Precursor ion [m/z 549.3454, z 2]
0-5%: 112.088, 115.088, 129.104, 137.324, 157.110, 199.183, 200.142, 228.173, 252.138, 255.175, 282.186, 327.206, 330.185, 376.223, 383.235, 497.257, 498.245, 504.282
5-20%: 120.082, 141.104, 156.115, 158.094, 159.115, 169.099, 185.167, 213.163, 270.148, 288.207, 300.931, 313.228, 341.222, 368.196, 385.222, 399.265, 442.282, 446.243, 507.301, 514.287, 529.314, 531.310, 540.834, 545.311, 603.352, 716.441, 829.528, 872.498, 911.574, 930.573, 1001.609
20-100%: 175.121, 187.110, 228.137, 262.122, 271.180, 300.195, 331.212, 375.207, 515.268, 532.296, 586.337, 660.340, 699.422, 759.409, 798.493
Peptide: SVIVLGSGPIR
Certainty: 0.90
Other contenders: SVLVLGSGPIR [0.05]
Leucine and isoleucine cannot be told apart here.
PTMs: none
Error: +14.4 ppm
Explained intensity: 41%
Cleavages seen: 8 of 10
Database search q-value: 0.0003
Neutral mass: 1096.676 Da
Order not fixed by the main ion series: S1-V2, G8-P9
Ions assigned for the leading candidate: 112.088 -> imm(R-17), 157.110 -> y1-18, 158.094 -> y1-17, 159.115 -> a2, 169.099 -> b2-18, 175.121 -> y1, 187.110 -> b2, 271.180 -> y2-17, 282.186 -> b3-18, 288.207 -> y2, 300.195 -> b3, 399.265 -> b4, 442.282 -> y4, 529.314 -> y5, 540.834 -> precursor-17(2+), 586.337 -> y6, 699.422 -> y7, 798.493 -> y8, 911.574 -> y9

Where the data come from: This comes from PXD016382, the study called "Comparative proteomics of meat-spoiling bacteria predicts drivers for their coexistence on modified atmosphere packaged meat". Recorded for this sample: material: bacterial cells; medium: meat simulation medium; time: exponential growth phase. Cleaved with trypsin. For these measurements the instrument was Q Exactive HF-X and fragmentation was done by HCD.